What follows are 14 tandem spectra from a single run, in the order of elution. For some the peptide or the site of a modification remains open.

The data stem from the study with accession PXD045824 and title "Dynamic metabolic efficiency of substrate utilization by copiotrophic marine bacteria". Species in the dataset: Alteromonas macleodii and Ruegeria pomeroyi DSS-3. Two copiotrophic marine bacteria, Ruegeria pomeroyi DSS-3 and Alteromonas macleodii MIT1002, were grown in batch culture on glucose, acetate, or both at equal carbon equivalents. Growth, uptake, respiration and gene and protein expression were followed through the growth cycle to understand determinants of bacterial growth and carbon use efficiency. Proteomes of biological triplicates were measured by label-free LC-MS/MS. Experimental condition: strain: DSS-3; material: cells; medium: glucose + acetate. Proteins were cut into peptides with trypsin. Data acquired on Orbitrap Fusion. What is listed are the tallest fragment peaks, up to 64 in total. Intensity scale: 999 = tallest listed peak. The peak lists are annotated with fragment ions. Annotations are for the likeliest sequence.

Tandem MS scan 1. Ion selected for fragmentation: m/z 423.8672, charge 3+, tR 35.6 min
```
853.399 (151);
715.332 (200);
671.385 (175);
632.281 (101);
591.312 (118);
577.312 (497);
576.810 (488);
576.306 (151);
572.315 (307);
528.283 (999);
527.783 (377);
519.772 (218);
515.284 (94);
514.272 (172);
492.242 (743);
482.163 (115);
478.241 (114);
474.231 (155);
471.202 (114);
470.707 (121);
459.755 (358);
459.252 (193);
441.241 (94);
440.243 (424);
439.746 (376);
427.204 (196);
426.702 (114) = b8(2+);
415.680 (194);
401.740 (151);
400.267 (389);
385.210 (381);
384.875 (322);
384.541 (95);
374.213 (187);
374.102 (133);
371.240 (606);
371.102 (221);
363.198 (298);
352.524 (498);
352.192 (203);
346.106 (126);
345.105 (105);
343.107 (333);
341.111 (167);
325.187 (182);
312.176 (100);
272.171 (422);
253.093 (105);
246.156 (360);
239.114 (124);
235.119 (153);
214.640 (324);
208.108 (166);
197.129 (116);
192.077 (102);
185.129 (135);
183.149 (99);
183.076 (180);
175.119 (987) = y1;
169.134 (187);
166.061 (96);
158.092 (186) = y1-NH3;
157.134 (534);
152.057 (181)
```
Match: TAMGDKTFGEGR
Probability: 0.60

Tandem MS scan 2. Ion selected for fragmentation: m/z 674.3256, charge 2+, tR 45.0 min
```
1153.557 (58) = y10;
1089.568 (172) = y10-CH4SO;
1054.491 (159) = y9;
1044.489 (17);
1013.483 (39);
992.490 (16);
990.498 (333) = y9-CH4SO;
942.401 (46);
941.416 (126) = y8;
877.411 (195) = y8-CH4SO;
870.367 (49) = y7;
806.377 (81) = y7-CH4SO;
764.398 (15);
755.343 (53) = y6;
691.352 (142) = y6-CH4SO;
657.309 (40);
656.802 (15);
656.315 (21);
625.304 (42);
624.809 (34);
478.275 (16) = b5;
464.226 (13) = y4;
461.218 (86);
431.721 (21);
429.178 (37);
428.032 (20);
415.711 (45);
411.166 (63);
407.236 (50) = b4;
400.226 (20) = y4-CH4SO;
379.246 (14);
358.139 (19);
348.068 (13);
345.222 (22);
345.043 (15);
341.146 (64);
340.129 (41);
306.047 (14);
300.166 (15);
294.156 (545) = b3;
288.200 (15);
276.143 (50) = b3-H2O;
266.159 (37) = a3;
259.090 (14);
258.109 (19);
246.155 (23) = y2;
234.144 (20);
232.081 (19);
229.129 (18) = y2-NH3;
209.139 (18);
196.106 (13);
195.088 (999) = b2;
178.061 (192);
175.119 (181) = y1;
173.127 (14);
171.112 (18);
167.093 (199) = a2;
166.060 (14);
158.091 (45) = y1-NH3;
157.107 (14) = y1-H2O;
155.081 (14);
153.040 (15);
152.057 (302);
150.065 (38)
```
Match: GHVLADQYAM(+15.99)AR
Probability: 0.99
Mass error: -2.6 ppm
Cleavages seen: 8 of 11
Order not shown by the fragments: G1-H2, Q7-Y8, A9-M10

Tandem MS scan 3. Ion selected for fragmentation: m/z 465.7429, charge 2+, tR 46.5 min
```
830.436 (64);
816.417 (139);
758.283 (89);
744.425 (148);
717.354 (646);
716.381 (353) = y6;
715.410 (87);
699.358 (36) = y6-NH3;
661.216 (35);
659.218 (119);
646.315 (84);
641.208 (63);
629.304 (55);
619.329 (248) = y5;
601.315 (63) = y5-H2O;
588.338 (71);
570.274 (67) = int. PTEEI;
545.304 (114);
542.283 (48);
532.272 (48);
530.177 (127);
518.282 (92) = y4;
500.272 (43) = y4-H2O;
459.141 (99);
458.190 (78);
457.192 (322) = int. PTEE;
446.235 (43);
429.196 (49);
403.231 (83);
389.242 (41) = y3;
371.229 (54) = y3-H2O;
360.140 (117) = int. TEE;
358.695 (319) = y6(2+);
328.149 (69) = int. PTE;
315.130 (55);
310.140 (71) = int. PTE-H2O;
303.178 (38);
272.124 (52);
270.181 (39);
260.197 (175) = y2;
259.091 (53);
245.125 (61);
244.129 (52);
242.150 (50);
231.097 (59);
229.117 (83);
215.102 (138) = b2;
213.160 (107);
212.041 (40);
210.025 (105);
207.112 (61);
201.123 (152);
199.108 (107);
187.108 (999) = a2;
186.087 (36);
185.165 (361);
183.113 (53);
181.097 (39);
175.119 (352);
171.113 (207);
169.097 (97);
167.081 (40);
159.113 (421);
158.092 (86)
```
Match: DVPTEEIK
Probability: 0.99
Mass error: +0.7 ppm
Cleavages seen: 5 of 7
Order not shown by the fragments: D1-V2, I7-K8

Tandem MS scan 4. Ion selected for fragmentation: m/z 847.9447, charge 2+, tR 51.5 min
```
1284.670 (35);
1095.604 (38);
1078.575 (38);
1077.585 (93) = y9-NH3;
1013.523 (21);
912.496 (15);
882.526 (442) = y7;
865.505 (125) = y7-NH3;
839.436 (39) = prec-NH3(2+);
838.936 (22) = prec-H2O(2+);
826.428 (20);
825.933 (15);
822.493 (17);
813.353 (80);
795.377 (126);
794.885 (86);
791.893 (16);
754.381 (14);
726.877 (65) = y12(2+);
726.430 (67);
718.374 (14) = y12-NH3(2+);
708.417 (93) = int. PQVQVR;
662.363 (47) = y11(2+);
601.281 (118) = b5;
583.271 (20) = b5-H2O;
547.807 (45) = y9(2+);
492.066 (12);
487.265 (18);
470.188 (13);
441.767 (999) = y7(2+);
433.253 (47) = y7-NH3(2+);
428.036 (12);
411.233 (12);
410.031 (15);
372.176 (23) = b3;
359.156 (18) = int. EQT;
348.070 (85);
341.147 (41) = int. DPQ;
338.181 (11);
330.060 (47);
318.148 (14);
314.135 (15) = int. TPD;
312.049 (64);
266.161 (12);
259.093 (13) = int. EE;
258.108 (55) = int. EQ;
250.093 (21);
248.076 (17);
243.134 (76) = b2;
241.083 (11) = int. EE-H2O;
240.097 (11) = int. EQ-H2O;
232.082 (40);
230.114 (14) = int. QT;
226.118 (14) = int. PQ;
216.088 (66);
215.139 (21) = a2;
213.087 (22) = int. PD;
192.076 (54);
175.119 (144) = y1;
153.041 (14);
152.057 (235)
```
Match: LEEQTPDPQVQVRR
Probability: 0.90
Mass error: +0.1 ppm
Cleavages seen: 5 of 13
Order not shown by the fragments: L1-E2, Q4-T5, P6-D7, P8-R13

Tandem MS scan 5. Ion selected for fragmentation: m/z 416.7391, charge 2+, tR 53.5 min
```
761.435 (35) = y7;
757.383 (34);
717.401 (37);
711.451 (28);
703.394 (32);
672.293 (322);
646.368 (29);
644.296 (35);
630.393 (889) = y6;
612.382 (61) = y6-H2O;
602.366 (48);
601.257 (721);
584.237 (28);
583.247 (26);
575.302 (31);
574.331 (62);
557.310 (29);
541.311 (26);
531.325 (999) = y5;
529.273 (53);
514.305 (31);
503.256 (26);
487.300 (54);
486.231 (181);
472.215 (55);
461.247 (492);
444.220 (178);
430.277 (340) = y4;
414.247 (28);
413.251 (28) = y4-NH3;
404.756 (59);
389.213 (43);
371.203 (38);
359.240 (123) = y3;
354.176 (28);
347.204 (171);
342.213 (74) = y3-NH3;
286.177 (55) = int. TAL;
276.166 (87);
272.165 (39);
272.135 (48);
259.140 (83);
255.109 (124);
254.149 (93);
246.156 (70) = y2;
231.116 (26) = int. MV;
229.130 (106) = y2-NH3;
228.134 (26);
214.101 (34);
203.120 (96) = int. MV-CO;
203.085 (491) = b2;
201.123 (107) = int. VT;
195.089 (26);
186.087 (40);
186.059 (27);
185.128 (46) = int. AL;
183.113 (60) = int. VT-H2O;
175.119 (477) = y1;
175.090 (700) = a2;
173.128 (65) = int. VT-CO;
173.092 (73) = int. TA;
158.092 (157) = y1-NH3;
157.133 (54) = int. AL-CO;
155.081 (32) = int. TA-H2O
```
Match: AMVTALAR
Probability: 0.99
Mass error: -0.0 ppm
Cleavages seen: 7 of 7
Order not shown by the fragments: none
Another precursor seems to contribute: DRVDDALNATR/3 at m/z 415.88, with b2 272.135, y2 276.166, y3 347.204, b3 371.203, y4 461.247, b4 486.231, y5 574.331, b5 601.257, b6 672.293

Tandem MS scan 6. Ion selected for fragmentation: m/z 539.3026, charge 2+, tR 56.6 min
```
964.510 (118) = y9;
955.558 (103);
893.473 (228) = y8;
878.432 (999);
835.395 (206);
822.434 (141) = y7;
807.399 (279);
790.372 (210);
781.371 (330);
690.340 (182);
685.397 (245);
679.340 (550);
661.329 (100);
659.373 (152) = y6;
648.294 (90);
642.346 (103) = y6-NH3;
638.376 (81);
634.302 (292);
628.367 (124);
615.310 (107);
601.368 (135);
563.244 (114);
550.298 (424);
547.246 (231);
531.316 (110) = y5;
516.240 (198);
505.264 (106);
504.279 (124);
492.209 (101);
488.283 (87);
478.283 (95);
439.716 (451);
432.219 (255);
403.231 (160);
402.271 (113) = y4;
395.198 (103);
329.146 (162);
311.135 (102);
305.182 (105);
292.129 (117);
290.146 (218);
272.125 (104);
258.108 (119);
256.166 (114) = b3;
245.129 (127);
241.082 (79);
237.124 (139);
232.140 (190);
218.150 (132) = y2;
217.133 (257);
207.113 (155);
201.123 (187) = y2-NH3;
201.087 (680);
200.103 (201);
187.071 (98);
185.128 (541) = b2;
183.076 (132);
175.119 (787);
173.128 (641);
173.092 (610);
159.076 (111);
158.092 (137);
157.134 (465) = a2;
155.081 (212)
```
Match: LAAYQEAIAK
Probability: 0.99
Mass error: +3.7 ppm
Cleavages seen: 7 of 9
Order not shown by the fragments: A7-I8, A9-K10
Another precursor seems to contribute: TVPFEEATGK/2 at m/z 539.77, with y3 305.182, y5 505.264, y6 634.302, y7 781.371

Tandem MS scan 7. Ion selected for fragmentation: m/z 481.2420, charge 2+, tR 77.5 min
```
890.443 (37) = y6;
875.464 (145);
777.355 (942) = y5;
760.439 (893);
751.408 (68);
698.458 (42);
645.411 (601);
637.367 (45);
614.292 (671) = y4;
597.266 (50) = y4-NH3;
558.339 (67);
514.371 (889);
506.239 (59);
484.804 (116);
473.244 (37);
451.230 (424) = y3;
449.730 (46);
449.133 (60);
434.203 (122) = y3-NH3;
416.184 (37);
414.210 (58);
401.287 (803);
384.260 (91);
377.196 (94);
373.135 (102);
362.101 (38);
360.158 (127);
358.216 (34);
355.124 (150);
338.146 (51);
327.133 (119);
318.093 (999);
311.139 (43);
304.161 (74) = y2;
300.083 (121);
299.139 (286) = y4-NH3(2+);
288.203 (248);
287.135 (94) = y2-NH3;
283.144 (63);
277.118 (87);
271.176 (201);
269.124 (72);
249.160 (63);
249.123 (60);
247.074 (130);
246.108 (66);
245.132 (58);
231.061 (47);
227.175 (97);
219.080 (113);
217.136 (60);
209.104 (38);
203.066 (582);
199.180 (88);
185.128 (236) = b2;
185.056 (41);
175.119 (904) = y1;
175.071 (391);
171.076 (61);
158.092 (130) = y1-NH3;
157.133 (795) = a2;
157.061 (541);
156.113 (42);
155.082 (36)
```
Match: ALYYFER
Probability: 0.99
Mass error: -1.1 ppm
Cleavages seen: 6 of 6
Order not shown by the fragments: none
Another precursor seems to contribute: SDDMIILR/2 at m/z 481.75, with b2 203.066, y2 288.203, b3 318.093, y3 401.287, b4 449.133, y4 514.371, y5 645.411, y6 760.439, y7 875.464

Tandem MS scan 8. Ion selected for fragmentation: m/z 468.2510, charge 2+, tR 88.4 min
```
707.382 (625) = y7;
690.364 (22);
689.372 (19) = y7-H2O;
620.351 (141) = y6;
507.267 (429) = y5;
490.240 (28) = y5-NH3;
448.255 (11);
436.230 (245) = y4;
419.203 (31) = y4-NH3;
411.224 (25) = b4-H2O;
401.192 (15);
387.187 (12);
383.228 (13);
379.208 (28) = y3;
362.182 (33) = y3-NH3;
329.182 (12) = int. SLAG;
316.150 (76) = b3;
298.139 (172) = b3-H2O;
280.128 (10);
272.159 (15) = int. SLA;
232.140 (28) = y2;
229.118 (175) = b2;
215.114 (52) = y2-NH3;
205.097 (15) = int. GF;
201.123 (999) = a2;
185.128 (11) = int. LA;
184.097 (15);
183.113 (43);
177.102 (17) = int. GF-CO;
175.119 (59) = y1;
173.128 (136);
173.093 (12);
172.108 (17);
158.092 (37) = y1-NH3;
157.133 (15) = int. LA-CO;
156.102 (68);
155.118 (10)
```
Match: DISLAGFGR
Probability: 0.99
Mass error: +0.2 ppm
Cleavages seen: 7 of 8
Order not shown by the fragments: D1-I2

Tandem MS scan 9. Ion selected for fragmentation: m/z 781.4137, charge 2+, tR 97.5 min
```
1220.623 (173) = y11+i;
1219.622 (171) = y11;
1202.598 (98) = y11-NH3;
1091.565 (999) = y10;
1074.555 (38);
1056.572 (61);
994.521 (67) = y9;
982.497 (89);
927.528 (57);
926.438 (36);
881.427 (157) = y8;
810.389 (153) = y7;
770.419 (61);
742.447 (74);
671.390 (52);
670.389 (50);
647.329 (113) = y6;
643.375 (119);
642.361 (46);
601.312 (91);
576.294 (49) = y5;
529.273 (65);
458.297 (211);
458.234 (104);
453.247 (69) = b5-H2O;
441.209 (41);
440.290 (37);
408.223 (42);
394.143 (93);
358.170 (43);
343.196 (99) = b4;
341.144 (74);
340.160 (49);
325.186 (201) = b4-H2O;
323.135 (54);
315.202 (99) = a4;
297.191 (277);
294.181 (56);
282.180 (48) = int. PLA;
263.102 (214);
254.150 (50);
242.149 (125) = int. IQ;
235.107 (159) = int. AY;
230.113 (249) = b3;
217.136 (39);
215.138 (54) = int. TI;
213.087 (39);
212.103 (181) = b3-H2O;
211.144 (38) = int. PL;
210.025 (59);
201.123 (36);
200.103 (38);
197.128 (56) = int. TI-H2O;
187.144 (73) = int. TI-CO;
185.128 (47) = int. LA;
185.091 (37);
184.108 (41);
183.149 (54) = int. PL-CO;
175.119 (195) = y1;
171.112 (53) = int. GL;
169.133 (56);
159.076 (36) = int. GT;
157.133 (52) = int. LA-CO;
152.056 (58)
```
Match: AGTIQPLAYAC(+57.02)GLAR
Probability: 0.99
Mass error: +2.9 ppm
Cleavages seen: 9 of 14
Order not shown by the fragments: A1-T3, C11-A14
Another precursor seems to contribute: DFMLENAVGQPTIK/2 at m/z 781.90, with b2 263.102, b3 394.143, y4 458.297, y6 643.375, y7 742.447, y9 927.528, y10 1056.572

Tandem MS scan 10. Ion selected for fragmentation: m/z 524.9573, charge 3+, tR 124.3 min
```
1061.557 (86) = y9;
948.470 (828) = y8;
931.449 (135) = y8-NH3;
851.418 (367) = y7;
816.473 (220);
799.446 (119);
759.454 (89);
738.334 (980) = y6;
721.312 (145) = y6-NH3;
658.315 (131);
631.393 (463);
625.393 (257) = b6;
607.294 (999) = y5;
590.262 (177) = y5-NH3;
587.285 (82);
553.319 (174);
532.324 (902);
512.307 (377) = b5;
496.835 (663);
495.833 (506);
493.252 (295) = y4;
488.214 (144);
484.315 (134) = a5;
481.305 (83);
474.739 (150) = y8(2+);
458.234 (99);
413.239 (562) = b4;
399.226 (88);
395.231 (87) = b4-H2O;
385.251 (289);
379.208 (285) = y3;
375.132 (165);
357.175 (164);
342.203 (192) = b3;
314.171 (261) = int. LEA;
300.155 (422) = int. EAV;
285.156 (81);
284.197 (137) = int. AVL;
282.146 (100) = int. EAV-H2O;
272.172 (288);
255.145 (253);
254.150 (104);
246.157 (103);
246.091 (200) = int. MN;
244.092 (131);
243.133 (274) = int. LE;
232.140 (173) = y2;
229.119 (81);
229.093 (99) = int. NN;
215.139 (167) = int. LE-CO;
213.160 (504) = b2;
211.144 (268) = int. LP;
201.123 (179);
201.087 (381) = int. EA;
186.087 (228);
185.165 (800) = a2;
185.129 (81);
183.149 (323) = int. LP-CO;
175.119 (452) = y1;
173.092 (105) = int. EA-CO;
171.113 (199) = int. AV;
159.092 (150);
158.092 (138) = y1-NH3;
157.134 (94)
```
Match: VLEAVLPLMNNFGR
Probability: 0.99
Mass error: +0.4 ppm
Cleavages seen: 12 of 13
Order not shown by the fragments: V1-L2

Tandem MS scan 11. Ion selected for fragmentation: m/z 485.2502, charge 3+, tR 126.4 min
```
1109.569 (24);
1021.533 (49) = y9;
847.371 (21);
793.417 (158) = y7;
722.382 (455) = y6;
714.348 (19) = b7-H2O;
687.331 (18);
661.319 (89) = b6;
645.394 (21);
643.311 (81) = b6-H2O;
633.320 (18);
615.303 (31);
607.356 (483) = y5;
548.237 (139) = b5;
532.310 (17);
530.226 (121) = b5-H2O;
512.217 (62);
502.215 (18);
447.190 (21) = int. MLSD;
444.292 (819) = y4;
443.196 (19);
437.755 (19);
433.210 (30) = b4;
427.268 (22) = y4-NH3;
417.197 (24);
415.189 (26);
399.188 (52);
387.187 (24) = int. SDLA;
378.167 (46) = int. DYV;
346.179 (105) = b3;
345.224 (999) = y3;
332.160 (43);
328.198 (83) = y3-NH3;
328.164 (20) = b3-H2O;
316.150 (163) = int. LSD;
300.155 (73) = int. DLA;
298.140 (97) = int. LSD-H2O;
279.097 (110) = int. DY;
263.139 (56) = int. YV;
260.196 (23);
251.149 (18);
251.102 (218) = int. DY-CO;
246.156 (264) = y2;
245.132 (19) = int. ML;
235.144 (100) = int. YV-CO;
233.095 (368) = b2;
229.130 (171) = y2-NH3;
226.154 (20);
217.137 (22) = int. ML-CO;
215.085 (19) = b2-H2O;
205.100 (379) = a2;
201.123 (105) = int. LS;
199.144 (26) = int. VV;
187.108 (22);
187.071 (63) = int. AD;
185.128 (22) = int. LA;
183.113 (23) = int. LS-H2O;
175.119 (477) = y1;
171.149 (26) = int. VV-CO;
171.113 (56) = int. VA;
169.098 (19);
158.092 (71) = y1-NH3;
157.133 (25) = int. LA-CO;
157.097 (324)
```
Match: TMLSDLADYVVAR
Probability: 0.99
Mass error: +0.3 ppm
Cleavages seen: 11 of 12
Order not shown by the fragments: T1-M2

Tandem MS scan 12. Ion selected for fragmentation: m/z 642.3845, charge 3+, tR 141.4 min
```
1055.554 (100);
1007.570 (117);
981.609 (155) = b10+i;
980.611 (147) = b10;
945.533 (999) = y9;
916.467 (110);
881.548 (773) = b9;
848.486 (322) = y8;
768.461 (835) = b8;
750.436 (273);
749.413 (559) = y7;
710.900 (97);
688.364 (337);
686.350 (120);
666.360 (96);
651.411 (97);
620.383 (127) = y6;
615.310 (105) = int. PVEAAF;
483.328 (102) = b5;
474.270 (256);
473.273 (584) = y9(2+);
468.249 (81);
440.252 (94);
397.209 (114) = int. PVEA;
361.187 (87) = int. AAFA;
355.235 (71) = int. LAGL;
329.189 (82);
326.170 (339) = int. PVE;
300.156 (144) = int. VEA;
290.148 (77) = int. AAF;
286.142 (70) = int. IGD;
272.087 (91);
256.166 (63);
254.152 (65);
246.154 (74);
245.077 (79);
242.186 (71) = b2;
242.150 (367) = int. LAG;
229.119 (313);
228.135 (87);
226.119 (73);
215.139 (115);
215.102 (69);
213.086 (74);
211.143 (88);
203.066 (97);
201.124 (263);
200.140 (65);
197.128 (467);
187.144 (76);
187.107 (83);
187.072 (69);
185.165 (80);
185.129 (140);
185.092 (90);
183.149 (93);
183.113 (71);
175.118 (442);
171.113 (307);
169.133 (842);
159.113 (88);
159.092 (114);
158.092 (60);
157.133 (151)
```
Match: KLAGLIGDLVPVEAAFALK
Probability: 0.90
Mass error: -4.2 ppm
Cleavages seen: 8 of 18
Order not shown by the fragments: K1-L2, A3-L5, I6-D8, A14-K19

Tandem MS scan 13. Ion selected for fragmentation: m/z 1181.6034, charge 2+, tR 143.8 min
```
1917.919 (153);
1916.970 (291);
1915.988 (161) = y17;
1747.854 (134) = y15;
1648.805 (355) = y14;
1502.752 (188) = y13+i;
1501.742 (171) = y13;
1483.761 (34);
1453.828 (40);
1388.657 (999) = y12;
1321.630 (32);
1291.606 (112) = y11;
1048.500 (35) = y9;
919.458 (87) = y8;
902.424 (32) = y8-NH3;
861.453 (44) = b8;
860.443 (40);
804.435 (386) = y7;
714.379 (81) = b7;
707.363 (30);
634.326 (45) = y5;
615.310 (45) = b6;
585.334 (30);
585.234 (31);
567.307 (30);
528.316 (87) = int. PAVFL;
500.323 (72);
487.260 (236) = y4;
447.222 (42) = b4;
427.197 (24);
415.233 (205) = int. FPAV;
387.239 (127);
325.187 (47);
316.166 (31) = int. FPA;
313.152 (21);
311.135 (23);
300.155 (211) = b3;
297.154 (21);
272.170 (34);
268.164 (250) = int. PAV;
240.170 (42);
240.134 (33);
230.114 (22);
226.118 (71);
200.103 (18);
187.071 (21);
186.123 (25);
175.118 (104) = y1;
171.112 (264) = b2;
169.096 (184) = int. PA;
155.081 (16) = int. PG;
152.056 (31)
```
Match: GLEFPAVFLPGWEDGLFPSQR
Probability: 0.90
Mass error: +5.4 ppm
Cleavages seen: 14 of 20
Order not shown by the fragments: G1-L2, P5-A6, G11-W12, G15-L16, P18-Q20

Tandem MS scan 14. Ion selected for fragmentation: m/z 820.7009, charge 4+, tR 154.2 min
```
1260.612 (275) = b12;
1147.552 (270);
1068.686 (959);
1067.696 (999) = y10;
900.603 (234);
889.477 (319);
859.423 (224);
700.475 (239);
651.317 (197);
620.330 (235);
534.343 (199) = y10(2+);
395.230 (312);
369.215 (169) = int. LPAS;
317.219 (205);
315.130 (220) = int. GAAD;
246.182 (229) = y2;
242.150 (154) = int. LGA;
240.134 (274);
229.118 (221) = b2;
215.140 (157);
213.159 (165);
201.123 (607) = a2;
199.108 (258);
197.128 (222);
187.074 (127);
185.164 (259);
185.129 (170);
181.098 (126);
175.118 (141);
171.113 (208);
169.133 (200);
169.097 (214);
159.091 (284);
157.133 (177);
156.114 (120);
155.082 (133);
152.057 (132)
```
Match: EVFEKGGIGDDLPTLTLGAADLPASIVQLIVK
Probability: 0.60